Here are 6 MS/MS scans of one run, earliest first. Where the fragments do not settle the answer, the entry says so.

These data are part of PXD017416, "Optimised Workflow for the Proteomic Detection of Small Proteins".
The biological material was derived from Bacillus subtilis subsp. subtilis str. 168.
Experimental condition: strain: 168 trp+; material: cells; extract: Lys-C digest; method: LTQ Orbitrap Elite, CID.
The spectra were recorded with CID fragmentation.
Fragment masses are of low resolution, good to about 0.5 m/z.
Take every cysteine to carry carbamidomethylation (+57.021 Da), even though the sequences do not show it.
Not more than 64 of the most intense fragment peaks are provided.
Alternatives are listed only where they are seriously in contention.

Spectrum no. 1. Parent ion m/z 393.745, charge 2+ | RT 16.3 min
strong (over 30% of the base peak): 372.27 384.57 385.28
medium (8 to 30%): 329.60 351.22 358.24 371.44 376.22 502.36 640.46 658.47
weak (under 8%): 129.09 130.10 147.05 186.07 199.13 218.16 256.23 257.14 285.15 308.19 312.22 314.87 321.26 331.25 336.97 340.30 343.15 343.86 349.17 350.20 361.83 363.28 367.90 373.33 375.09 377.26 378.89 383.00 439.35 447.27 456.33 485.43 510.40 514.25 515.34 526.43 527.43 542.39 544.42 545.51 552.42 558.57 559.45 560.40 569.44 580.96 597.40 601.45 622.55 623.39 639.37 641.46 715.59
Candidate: AGGVK(+43.01)IAK
Conf.: 0.90
Other contenders: nothing close
Peak labels: y1 = 147.05; b3 = 186.07; y2 = 218.16; a4 = 257.14; b4 = 285.15; y6^2+ = 329.60; y3 = 331.25; y7^2+ = 358.24; parent-18^2+ = 384.57; b5-17 = 439.35; y4 = 502.36; b6-17 = 552.42; b6 = 569.44; y5 = 601.45; b7-17 = 623.39; b7 = 640.46; y6 = 658.47; y7 = 715.59

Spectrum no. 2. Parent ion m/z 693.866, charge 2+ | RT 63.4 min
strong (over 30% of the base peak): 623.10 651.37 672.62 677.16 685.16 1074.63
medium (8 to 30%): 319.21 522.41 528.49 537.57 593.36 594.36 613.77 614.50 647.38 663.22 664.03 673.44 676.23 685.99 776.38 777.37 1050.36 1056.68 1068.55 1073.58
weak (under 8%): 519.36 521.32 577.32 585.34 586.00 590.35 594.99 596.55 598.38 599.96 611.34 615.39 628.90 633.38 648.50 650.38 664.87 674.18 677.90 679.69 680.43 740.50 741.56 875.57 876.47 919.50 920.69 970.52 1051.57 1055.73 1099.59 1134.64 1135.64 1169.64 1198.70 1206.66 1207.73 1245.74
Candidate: (+43.01)-VGNPTVEGATVTAK
Conf.: 0.80
Other contenders: something unlisted, probability 0.20
Peak labels: y3 = 319.21; y5 = 519.36; y11-18^2+ = 528.49; y11^2+ = 537.57; y6 = 590.35; b6-18 = 593.36; b6-17 or y12^2+ = 594.36; b6 = 611.34; y13^2+ = 623.10; y7 = 647.38; y7 isotope = 648.50; parent-18^2+ = 685.16; b7 = 740.50; y8 = 776.38; y8 isotope = 777.37; y9 = 875.57; y9 isotope = 876.47; b11-18 = 1050.36; y11-17 = 1056.68; b11 = 1068.55; y11 = 1073.58

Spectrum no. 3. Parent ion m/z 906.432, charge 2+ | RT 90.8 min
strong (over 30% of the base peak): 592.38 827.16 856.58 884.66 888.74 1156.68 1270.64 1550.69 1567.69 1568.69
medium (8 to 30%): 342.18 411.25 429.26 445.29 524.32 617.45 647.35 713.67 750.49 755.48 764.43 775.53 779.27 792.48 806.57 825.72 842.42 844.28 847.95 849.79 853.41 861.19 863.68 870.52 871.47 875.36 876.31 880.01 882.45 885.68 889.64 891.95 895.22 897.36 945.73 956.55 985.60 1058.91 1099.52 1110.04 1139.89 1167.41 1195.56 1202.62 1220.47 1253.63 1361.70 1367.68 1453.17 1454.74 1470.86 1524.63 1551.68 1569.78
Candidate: (+43.01)-GQISINGNETYFSNPK
Conf.: 0.85
Other contenders: something unlisted, probability 0.15
Peak labels: b3 = 342.18; b4-18 = 411.25; b4 = 429.26; y4 = 445.29; b5-18 = 524.32; y5 = 592.38; b7 = 713.67; y6 = 755.48; y14^2+ = 792.48; y7 = 856.58; parent-18^2+ = 897.36; b9 = 956.55; y8 = 985.60; y9 = 1099.52; y10 = 1156.68; b11-18 = 1202.62; b11 = 1220.47; y11-17 = 1253.63; y11 = 1270.64; b12 = 1367.68; b13 = 1454.74; y13 = 1470.86; b14-18 = 1550.69; b14-18 isotope = 1551.68; b14 = 1568.69; b14 isotope = 1569.78

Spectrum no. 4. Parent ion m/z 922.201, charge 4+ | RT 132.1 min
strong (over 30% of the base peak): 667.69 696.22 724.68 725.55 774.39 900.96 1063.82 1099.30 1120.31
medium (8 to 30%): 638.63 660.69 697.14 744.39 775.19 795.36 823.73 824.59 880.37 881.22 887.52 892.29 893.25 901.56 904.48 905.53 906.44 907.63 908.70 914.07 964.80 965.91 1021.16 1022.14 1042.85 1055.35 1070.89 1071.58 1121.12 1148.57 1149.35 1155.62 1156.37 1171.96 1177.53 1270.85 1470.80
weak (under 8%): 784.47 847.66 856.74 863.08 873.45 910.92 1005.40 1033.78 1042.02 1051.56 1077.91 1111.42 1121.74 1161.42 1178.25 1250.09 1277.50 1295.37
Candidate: no reliable match

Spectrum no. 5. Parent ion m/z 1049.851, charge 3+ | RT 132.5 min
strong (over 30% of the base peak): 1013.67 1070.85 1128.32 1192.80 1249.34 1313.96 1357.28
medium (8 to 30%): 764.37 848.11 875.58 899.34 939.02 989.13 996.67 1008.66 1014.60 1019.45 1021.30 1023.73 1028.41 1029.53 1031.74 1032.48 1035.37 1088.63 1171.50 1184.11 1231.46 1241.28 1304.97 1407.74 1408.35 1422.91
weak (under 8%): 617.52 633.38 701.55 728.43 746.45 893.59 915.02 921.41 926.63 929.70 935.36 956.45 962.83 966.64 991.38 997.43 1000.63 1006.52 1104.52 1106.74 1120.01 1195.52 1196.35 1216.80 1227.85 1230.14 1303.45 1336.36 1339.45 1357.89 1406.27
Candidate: unidentified

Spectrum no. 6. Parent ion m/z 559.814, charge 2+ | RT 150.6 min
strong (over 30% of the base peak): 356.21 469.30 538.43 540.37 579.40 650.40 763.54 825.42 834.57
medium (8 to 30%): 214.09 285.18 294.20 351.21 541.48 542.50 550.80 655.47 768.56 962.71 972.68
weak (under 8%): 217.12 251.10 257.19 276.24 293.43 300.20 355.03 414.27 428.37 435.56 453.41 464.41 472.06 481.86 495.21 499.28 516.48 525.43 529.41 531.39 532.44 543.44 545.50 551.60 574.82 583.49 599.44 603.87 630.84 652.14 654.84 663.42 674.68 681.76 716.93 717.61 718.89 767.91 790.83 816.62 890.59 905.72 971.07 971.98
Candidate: (+43.01)-IGAALADLGFK
Conf.: 0.90
Other contenders: nothing close
Peak labels: b2 = 214.09; a3 = 257.19; y2-18 = 276.24; b3 = 285.18; y2 = 294.20; y3 = 351.21; b4 = 356.21; y9^2+ = 453.41; y4 = 464.41; b5 = 469.30; y10^2+ = 481.86; b6 = 540.37; b6 isotope = 541.48; parent-18^2+ = 550.80; y5 = 579.40; y6 = 650.40; b7 = 655.47; y7 = 763.54; b8 = 768.56; b9 = 825.42; y8 = 834.57; y10 = 962.71; b10 = 972.68